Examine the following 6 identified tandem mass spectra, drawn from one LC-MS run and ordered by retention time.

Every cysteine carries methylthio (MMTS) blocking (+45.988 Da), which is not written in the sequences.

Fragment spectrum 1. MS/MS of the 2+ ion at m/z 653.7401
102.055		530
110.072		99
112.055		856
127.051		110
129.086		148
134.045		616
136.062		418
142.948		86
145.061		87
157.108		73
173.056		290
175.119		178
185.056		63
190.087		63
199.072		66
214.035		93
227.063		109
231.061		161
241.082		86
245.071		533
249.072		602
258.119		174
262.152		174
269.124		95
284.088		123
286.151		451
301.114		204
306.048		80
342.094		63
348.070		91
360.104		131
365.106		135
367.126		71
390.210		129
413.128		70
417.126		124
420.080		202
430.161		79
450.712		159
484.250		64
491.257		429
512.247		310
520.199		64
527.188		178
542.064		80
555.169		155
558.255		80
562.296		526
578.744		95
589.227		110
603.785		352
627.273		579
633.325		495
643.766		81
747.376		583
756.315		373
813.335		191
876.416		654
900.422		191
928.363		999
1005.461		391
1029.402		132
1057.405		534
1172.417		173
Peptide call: REPEDEGDEDD isolated at M+1 0.99
Peak labels: y1 (134.045), y2 (249.072), b2 (286.151), b4 (512.247), b5 (627.273), b6 (756.315), b7 (813.335), b8 (928.363), b9 (1057.405), y2-H2O (231.061), y3-H2O (360.104), b2-NH3 (269.124), b9-H2O++ (520.199), a4 (484.250), internal DEGD (417.126), immonium E (102.055)

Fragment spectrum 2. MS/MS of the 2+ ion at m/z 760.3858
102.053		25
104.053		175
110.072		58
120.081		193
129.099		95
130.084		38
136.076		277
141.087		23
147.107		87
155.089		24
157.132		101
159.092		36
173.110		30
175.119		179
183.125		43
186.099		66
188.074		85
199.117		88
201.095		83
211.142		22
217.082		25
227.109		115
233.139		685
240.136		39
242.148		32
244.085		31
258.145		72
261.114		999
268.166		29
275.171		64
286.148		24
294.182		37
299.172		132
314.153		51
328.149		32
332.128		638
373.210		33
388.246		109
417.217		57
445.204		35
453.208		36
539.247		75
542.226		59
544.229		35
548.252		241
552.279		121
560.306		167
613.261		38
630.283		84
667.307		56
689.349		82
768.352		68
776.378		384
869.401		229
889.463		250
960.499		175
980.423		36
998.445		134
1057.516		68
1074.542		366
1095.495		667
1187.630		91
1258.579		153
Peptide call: MEAINALSEGDLQK isolated at M+1 0.90
Peak labels: y2 (275.171), y5 (560.306), y6 (689.349), y7 (776.378), y8 (889.463), y9 (960.499), y10 (1074.542), y11 (1187.630), b3 (332.128), y1-NH3 (130.084), y2-NH3 (258.145), y10-NH3 (1057.516), b5-NH3 (542.226), b6-NH3 (613.261), internal AIN (299.172), immonium M (104.053)

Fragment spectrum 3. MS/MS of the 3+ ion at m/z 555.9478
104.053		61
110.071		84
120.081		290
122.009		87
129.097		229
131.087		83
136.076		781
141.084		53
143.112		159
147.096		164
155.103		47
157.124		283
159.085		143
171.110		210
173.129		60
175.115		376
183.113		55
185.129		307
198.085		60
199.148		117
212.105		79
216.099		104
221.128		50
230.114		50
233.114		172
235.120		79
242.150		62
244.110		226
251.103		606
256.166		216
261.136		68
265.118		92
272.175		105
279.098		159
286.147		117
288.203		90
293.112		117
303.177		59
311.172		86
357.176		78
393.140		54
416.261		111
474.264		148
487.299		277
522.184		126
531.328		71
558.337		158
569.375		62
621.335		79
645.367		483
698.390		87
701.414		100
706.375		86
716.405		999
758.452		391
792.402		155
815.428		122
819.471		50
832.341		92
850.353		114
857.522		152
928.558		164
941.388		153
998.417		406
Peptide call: DYNELNTVASAAIQR isolated at M+1 0.99
Peak labels: y2 (303.177), y3 (416.261), y4 (487.299), y5 (558.337), y6 (645.367), y7 (716.405), b2 (279.098), b3 (393.140), b4 (522.184), b7 (850.353), y2-NH3 (286.147), y7-H2O (698.390), b7-H2O (832.341), a2 (251.103), internal ASA (230.114), internal AAI (256.166), internal NEL (357.176), immonium Y (136.076)

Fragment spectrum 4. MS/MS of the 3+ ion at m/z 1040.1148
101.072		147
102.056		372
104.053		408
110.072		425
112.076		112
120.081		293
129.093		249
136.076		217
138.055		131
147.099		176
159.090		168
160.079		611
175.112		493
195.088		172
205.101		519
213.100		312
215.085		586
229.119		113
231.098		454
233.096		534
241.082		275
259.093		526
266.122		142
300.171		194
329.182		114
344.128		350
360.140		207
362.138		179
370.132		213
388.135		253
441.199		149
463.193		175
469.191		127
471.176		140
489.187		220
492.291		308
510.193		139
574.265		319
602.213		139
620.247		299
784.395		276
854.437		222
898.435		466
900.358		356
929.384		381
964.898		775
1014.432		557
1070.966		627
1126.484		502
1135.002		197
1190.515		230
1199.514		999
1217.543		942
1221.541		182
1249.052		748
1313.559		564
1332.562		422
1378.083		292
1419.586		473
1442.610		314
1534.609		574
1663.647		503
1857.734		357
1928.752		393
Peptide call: MTEEEVEQLVAGHEDSN[+0.9840]GCINYEAFVR isolated at M+2 0.90
Peak labels: y4 (492.291), y6 (784.395), y7 (898.435), y10 (1217.543), y11 (1332.562), y12 (1419.586), y13 (1534.609), y14 (1663.647), y16 (1857.734), y16++ (929.384), y17 (1928.752), y17++ (964.898), y18++ (1014.432), y19++ (1070.966), y20++ (1135.002), y21++ (1199.514), y22++ (1249.052), y23++ (1313.559), y24++ (1378.083), y25++ (1442.610), b2 (233.096), b3 (362.138), y20-NH3++ (1126.484), y21-H2O++ (1190.515), b2-H2O (215.085), b3-H2O (344.128), b5-H2O (602.213), a2 (205.101), internal GH (195.088), internal EV (229.119), internal TE (231.098), internal EE-H2O (241.082), internal EE (259.093), internal AGH (266.122), internal TEE (360.140), internal EEE (388.135), immonium Q (101.072), immonium E (102.056), immonium M (104.053), immonium H (110.072), immonium F (120.081), immonium Y (136.076)

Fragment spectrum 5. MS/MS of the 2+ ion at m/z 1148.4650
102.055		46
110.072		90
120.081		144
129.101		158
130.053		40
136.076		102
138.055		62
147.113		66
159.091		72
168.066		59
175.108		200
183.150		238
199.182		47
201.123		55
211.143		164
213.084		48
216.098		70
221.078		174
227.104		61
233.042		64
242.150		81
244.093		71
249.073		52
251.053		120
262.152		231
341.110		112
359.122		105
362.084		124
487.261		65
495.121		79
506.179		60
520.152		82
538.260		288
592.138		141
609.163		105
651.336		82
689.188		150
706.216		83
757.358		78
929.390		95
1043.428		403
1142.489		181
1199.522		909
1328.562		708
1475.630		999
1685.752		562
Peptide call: CTEDNPIFEGVNCEIFESR isolated at M+2 0.99
Peak labels: y2 (262.152), y4 (538.260), y5 (651.336), y7 (929.390), y8 (1043.428), y9 (1142.489), y10 (1199.522), y11 (1328.562), y12 (1475.630), y14 (1685.752), b2 (251.053), b4 (495.121), b5 (609.163), b6 (706.216), b2-H2O (233.042), b3-H2O (362.084), b5-NH3 (592.138), b6-NH3 (689.188), internal PI-CO (183.150), internal PI (211.143), internal EDN-H2O (341.110), internal EDN (359.122), immonium E (102.055), immonium F (120.081)

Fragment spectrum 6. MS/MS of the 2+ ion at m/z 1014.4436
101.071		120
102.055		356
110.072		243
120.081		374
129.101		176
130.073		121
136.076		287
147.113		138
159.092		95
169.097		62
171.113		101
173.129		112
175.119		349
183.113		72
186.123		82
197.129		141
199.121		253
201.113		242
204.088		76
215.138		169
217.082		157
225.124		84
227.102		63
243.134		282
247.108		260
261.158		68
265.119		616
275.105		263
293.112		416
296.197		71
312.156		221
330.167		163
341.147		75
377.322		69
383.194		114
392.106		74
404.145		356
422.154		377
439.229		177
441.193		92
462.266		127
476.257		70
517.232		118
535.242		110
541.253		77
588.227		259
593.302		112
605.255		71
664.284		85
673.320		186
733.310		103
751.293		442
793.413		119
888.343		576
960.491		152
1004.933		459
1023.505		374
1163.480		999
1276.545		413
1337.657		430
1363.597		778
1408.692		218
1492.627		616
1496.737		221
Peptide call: EYELESLFQHYCYTR isolated at M+1 0.99
Peak labels: y1 (175.119), y3 (439.229), y4 (588.227), y5 (751.293), y6 (888.343), y8 (1163.480), y9 (1276.545), y10 (1363.597), y11 (1492.627), b2 (293.112), b3 (422.154), b4 (535.242), b5 (664.284), b2-H2O (275.105), b3-H2O (404.145), b4-H2O (517.232), b6-H2O (733.310), a1 (102.055), a2 (265.119), precursor-H2O++ (1004.933), internal EL-CO (215.138), internal ES (217.082), internal EL-H2O (225.124), internal EL (243.134), internal LF (261.158), internal LES-H2O (312.156), internal LES (330.167), immonium Q (101.071), immonium H (110.072), immonium F (120.081), immonium Y (136.076)

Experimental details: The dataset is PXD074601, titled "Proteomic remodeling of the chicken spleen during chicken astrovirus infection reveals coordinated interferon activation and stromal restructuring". Species sampled: Gallus gallus. Recorded for this sample: strain: specific-pathogen-free White Leghorn; material: spleen; time: 4 days post-infection. Peptides were generated by digestion with trypsin. Instrument used: Q Exactive.